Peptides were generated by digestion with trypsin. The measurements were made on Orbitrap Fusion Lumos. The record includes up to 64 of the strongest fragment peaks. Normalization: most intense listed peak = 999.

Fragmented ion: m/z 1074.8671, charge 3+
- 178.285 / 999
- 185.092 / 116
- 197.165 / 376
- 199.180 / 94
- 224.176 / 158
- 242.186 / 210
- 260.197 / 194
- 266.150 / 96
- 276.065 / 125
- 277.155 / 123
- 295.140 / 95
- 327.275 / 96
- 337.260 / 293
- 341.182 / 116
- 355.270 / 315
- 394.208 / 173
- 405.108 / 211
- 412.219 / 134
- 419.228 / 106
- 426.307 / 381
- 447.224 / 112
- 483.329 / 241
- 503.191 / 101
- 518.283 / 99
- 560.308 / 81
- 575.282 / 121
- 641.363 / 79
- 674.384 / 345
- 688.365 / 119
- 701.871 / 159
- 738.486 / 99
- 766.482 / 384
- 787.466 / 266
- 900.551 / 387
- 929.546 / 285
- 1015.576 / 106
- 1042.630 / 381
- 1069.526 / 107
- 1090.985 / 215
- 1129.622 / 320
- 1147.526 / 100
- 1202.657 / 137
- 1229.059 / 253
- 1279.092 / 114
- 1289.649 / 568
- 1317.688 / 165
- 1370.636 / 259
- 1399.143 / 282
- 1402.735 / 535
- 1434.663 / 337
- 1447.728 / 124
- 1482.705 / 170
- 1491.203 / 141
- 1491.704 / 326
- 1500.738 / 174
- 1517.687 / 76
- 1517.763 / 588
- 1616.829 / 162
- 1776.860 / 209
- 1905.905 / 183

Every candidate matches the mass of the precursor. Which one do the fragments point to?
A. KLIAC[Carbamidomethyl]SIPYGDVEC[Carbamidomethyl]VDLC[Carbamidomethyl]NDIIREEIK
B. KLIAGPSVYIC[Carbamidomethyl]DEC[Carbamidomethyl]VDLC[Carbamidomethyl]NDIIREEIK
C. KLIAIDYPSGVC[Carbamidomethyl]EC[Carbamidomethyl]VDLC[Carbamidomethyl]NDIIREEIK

B, peptide KLIAGPSVYIC[Carbamidomethyl]DEC[Carbamidomethyl]VDLC[Carbamidomethyl]NDIIREEIK. Matching the b and y ions to the spectrum gives 21 for A, 30 for B and 21 for C.

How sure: 99%
Identified fragments:
260.20  y(2)
518.28  y(4)
674.38  y(5)
787.47  y(6)
900.55  y(7)
1015.58  y(8)
1129.62  y(9)
1289.65  y(10)
1402.74  y(11)
701.87  y(11)^2+
1517.76  y(12)
1616.83  y(13)
1776.86  y(14)
1905.91  y(15)
1090.99  y(17)^2+
1147.53  y(18)^2+
1229.06  y(19)^2+
1370.64  y(22)^2+
1399.14  y(23)^2+
1434.66  y(24)^2+
1491.20  y(25)^2+
242.19  b(2)
355.27  b(3)
426.31  b(4)
483.33  b(5)
766.48  b(8)
929.55  b(9)
1042.63  b(10)
1202.66  b(11)
1317.69  b(12)
1500.74  y(12)-NH3
1482.71  y(25)-NH3^2+
224.18  b(2)-H2O
337.26  b(3)-H2O
327.28  a(3)
738.49  a(8)
185.09  internal PS
276.07  internal C[Carbamidomethyl]D
277.16  internal YI
341.18  internal GPSV
405.11  internal C[Carbamidomethyl]DE
447.22  internal PSVY
503.19  internal DLC[Carbamidomethyl]N
560.31  internal PSVYI
1491.70  y(25)^2+ isotope